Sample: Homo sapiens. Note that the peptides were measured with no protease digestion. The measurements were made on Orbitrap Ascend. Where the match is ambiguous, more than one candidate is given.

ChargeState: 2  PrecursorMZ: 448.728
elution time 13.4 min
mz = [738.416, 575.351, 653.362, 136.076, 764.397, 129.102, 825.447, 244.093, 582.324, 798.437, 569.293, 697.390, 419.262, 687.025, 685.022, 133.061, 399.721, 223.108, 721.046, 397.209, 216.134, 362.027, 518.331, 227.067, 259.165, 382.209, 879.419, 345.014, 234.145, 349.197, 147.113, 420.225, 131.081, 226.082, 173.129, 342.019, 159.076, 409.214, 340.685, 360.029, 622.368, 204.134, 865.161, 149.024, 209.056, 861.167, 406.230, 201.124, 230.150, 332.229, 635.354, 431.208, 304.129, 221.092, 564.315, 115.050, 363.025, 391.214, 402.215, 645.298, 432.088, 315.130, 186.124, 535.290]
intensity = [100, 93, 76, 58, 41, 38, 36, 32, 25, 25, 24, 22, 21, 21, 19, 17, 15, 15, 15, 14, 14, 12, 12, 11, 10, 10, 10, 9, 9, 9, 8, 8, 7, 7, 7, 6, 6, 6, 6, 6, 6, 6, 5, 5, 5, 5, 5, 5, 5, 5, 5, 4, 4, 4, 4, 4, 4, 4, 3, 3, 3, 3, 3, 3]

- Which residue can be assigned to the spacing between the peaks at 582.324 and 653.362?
  The match is alanine (A): gap 71.038, residue mass 71.037.

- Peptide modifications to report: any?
  No modifications to list.

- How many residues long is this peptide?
  8 residues.

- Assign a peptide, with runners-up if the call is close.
  1) DQAGKYSK (prob. 99%)

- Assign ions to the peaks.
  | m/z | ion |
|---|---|
| 129.102 | y1-H2O |
| 136.076 | immonium Y |
| 147.113 | y1 |
| 216.134 | y2-H2O |
| 226.082 | b2-H2O |
| 227.067 | b2-NH3 |
| 234.145 | y2 |
| 244.093 | b2 |
| 315.130 | b3 |
| 382.209 | y7-H2O^2+ |
| 391.214 | y7^2+ |
| 397.209 | y3 |
| 420.225 | internal-AGKY |
| 564.315 | y5-H2O |
| 582.324 | y5 |
| 635.354 | y6-H2O |
| 645.298 | b6-H2O |
| 653.362 | y6 |
| 764.397 | y7-NH3 |
Looks chimeric with: ASYGVSKGK (2+), giving b2 159.076, y2 204.134, y3 332.229, y4 419.262, y5 518.331, y6 575.351, y7 738.416, y8 825.447